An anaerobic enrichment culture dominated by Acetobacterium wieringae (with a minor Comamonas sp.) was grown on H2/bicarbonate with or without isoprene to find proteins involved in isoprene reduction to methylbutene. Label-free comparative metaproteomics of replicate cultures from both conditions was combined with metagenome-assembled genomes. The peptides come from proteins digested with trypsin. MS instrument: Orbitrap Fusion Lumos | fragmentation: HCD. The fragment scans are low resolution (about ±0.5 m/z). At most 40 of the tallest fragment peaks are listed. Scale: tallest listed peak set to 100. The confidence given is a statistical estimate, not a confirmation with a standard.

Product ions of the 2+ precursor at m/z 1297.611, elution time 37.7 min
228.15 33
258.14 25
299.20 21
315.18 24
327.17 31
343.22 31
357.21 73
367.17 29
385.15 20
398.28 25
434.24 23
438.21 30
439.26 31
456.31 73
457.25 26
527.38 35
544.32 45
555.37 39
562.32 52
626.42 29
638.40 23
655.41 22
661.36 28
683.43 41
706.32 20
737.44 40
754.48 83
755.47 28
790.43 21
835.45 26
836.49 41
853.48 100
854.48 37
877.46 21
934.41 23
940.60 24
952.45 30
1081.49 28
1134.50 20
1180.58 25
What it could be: {"LNEVVQAVSSEGTDEFVEVQEGSAA": 0.99}
Modifications: none
Monoisotopic mass: 2593.2031 Da
Explained intensity: 69%
Cleavages seen: 12 of 24
Measured neutral mass: 2593.207 Da
Order not fixed by the main ion series: L1-N2, S10-V17, E21-A25
Explained peaks: 228.15 b2, 357.21 b3, 434.24 y5, 438.21 b4-H2O, 439.26 b4-NH3, 456.31 b4, 457.25 b4 isotope, 527.38 a5, 544.32 y6-H2O, 555.37 b5, 562.32 y6, 655.41 a6, 661.36 y7, 683.43 b6, 737.44 b7-NH3, 754.48 b7, 755.47 b7 isotope, 790.43 y8, 835.45 b8-H2O, 836.49 b8-NH3, 853.48 b8, 854.48 b8 isotope, 940.60 b9